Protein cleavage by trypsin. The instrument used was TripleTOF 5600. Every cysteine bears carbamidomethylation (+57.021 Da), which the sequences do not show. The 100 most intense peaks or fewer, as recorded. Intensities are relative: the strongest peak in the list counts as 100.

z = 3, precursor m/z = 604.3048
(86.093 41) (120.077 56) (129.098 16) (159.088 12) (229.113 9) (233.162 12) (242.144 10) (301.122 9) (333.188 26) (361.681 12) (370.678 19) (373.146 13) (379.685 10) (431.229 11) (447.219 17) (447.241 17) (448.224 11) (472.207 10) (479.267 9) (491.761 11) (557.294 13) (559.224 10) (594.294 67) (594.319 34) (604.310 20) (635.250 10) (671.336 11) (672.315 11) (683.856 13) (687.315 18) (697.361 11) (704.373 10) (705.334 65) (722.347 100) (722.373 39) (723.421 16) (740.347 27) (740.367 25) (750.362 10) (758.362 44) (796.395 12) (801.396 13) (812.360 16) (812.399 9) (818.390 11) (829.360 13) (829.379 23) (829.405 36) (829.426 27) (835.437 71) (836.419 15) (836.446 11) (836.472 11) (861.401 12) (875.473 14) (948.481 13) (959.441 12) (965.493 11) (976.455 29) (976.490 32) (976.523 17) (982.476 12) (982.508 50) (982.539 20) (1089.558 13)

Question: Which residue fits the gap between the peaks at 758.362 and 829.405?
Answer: The residue matching the gap of 71.043 is alanine (A), residue mass 71.037.

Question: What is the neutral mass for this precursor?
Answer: A neutral mass of 1809.893 Da follows from (m/z − 1.00728) × 3.

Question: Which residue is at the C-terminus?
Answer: Lysine, written K.

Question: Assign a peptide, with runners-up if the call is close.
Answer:
1. AKLDENSAFLQFNWK, confident, 99%

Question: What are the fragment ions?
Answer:
  333.188 y_2
  447.241 y_3
  594.294 y_4
  722.373 y_5
  361.681 y_5++
  835.437 y_6
  982.508 y_7
  491.761 y_7++
  557.294 b_5
  671.336 b_6
  758.362 b_7
  379.685 b_7++
  829.405 b_8
  976.490 b_9
  1089.558 b_10
  705.334 y_5-NH3
  965.493 y_7-NH3
  740.347 b_7-H2O
  370.678 b_7-H2O++
  959.441 b_9-NH3
  948.481 a_9
  604.310 p+++
  472.207 int. LDEN
  836.446 y_6 iso1

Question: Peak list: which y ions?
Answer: y2, y3, y4, y5, y6 and y7.

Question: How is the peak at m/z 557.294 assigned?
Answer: m/z: 557.294 | Ion: b_5 | Description: the first 5 residues (AKLDE), charge 1+